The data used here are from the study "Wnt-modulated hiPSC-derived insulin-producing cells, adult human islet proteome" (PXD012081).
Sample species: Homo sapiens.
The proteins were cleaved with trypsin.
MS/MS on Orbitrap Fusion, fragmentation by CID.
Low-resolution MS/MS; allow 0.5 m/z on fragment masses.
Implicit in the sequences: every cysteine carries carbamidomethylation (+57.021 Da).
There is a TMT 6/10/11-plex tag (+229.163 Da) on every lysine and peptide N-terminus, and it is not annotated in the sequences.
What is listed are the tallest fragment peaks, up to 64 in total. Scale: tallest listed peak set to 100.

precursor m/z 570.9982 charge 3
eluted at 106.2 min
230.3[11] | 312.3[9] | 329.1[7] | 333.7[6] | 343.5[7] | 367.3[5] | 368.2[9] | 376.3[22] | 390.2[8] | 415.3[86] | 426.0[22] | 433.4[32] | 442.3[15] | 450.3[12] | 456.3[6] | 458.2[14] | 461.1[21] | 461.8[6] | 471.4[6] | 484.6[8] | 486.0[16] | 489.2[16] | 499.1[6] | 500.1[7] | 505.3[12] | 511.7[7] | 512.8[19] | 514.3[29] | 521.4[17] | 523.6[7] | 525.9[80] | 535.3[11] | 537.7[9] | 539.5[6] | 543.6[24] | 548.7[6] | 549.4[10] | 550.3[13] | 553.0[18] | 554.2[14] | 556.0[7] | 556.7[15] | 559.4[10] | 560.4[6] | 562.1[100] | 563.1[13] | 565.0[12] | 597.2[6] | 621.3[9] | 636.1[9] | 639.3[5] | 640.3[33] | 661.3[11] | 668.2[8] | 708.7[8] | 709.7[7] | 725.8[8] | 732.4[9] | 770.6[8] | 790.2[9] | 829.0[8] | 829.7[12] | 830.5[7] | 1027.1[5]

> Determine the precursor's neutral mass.
1709.973 Da, from (m/z − 1.00728) × 3.

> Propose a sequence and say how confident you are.
- DLAHLAAEVEGK (very high, 99%)

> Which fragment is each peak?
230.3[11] n/a | 312.3[9] n/a | 329.1[7] n/a | 333.7[6] b4^2 | 343.5[7] n/a | 367.3[5] n/a | 368.2[9] n/a | 376.3[22] y1 | 390.2[8] b5^2 | 415.3[86] y2-H2O | 426.0[22] b6^2 | 433.4[32] y2 | 442.3[15] n/a | 450.3[12] n/a | 456.3[6] n/a | 458.2[14] b2 | 461.1[21] b7^2 | 461.8[6] n/a | 471.4[6] n/a | 484.6[8] n/a | 486.0[16] n/a | 489.2[16] n/a | 499.1[6] n/a | 500.1[7] n/a | 505.3[12] n/a | 511.7[7] n/a | 512.8[19] n/a | 514.3[29] n/a | 521.4[17] n/a | 523.6[7] y8^2 | 525.9[80] b8^2 | 535.3[11] n/a | 537.7[9] n/a | 539.5[6] n/a | 543.6[24] n/a | 548.7[6] n/a | 549.4[10] n/a | 550.3[13] n/a | 553.0[18] n/a | 554.2[14] n/a | 556.0[7] n/a | 556.7[15] n/a | 559.4[10] n/a | 560.4[6] n/a | 562.1[100] y3 | 563.1[13] y3 isotope | 565.0[12] precursor-H2O^3 | 597.2[6] n/a | 621.3[9] n/a | 636.1[9] n/a | 639.3[5] n/a | 640.3[33] b10^2 | 661.3[11] y4 | 668.2[8] n/a | 708.7[8] n/a | 709.7[7] n/a | 725.8[8] n/a | 732.4[9] n/a | 770.6[8] n/a | 790.2[9] y5 | 829.0[8] n/a | 829.7[12] n/a | 830.5[7] n/a | 1027.1[5] n/a

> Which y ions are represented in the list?
y1, y2, y3, y4, y5 and y8.